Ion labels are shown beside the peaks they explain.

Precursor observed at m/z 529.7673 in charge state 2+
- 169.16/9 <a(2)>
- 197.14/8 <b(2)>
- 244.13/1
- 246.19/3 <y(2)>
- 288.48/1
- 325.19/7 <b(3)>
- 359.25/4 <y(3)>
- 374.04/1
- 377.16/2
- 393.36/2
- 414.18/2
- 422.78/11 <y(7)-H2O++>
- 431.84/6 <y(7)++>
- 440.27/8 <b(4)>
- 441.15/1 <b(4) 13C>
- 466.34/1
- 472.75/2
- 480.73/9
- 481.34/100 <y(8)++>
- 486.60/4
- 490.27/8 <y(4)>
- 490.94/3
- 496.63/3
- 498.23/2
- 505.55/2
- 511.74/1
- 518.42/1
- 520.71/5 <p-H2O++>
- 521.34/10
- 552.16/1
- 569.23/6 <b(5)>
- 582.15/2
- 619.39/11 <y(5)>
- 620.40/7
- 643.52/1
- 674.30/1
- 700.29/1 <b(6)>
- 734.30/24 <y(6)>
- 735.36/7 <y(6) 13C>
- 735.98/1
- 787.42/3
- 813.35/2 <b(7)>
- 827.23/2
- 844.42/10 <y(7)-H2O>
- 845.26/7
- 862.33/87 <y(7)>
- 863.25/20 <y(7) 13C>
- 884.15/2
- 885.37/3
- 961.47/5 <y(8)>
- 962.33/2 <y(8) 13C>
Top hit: PVQDEMLAR
Probability correct: 0.99
Calculated mass: 1057.5226 Da
Error: -2.4 ppm
Intensity explained: 82%
Bond coverage: 7 of 8
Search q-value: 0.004
Protein's organism: Mus musculus
Measured neutral mass: 1057.520 Da
Peptide ends: one end was not made by the enzyme
Residues the ladder does not order: A8-R9

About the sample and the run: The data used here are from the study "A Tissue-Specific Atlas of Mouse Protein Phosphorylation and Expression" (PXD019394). This sample is of Mus musculus origin. Experimental condition: run type: fraction series; material: testis; extract: phosphopeptides, SCX-IMAC enrichment; fraction: 6. Protease for the digest: trypsin. Tandem mass spectra were obtained on LTQ Orbitrap by means of CID fragmentation. Expect fragment mass errors of up to 0.5 m/z.